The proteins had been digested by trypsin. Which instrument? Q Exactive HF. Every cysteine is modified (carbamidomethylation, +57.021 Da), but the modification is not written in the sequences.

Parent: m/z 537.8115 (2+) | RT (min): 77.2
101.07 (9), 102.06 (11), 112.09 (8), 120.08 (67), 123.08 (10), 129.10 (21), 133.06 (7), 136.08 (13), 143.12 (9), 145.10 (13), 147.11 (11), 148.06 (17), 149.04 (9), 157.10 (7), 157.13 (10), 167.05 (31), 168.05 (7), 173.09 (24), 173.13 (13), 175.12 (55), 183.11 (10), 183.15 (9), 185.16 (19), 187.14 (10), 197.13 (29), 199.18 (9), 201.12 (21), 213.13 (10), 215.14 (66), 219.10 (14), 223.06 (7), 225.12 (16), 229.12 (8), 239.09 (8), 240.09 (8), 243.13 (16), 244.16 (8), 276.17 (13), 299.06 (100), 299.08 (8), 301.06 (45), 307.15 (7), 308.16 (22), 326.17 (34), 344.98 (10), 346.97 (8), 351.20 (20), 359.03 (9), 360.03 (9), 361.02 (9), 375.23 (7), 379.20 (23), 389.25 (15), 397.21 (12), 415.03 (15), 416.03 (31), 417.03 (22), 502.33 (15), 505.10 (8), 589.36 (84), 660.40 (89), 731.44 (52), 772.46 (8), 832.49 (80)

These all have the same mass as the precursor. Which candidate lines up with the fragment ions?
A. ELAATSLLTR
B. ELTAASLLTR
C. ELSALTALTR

Option B: ELTAASLLTR.

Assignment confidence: 99%
Fragment assignments: y1 175.12; y2 276.17; y3 389.25; y4 502.33; y5 589.36; y6 660.40; y7 731.44; y8 832.49; b2 243.13; b2-18 225.12; b3-18 326.17; b4-18 397.21; a1 102.06; a2 215.14; int. TA-28 145.10; int. TA 173.09; int. SL-28 173.13; int. SL-18 183.11; int. SL 201.12; Imm-R-17 112.09